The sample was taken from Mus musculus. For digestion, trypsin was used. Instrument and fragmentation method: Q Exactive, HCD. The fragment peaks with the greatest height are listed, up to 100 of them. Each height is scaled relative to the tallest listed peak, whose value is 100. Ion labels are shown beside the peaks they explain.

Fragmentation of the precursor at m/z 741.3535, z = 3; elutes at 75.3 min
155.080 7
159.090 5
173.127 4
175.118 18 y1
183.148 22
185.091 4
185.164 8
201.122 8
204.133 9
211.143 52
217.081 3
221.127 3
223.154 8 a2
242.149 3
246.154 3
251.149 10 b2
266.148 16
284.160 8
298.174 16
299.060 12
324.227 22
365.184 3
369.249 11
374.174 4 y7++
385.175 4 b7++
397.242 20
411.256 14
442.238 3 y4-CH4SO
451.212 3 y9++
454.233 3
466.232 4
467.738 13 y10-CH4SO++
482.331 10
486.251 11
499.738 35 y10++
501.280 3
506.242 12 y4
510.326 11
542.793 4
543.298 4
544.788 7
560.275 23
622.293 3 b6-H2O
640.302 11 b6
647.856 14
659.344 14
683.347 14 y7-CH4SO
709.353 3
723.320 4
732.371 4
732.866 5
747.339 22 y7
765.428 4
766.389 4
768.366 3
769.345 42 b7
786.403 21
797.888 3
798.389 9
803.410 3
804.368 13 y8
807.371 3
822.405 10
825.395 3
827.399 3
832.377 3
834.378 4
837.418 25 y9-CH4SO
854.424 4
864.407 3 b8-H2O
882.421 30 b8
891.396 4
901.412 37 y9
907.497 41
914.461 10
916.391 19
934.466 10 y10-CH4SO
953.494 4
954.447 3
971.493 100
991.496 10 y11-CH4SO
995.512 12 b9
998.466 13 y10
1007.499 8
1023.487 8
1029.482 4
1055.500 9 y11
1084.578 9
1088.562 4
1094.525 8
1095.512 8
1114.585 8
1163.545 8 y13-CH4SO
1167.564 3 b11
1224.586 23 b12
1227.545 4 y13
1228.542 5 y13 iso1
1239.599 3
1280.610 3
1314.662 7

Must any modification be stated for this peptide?
Yes, modified as follows: oxidation on M20.

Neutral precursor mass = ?
The calculation (m/z − 1.00728) × 3 returns 2221.039 Da.

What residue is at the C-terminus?
That is arginine (R).

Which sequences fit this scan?
HISSSQELLGDGPPGPGSPM(ox)SR
How sure: 99%
Close rivals: n/a
Probable co-eluting peptide: VSPLLPATHVTM(ox)AK (2+), giving b3 at 284.16 | y3 at 365.18 | b4 at 397.24 | y4 at 466.23 | b5 at 510.33 | y7 at 803.41 | y9 at 971.49 | y10 at 1084.58